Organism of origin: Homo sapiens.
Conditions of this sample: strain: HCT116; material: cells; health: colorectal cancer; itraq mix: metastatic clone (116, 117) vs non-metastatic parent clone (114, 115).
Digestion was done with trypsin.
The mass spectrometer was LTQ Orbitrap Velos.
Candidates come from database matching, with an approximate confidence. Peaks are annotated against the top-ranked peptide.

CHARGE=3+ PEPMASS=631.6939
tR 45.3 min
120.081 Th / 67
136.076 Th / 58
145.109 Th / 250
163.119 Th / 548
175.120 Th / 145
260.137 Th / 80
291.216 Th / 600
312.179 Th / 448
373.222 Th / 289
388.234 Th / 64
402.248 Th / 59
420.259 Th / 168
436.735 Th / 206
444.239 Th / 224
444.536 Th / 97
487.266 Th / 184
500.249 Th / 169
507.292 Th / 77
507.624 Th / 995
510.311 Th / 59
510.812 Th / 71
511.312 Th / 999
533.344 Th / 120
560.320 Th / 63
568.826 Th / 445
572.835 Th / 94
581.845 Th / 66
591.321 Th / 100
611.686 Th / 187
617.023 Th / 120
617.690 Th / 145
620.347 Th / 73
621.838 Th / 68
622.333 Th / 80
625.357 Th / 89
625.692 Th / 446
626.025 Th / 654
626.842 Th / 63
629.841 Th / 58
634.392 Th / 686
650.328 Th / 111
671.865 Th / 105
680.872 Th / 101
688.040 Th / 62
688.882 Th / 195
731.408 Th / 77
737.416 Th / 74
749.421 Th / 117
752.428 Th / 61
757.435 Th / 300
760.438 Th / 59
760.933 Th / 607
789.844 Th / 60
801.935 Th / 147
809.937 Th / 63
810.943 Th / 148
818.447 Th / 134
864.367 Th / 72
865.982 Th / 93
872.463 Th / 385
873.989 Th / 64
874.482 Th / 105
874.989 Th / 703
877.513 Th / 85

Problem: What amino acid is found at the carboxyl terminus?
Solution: Lysine, i.e. K.

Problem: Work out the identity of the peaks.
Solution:
291.216 y1 +K(itraq4)
420.259 y2 +E
533.344 y3 +I
634.392 y4 +T
749.421 y5 +D
511.312 y6²⁺ +K(itraq4)
568.826 y7²⁺ +D
760.933 y10²⁺ +LRD
507.624 y10³⁺
818.447 y11²⁺ +D
373.222 b2 +(itraq4)-LD
757.435 b5 +LRD
872.463 b6 +D
436.735 b6²⁺
572.835 b7²⁺ +K(itraq4)
680.872 b9²⁺ +DT
737.416 b10²⁺ +I
801.935 b11²⁺ +E
402.248 y2-H2O
731.408 y5-H2O
809.937 y11-NH3²⁺
621.838 b8-NH3²⁺
671.865 b9-H2O²⁺
625.692 parent-H2O³⁺
626.025 parent-NH3³⁺
388.234 int DK(itraq4)
500.249 int DLRD
145.109 cleaved tag
622.333 b8-NH3²⁺ 13C

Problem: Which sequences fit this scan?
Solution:
  (itraq4)-LDLRDDK(itraq4)DTIEK(itraq4) (99%)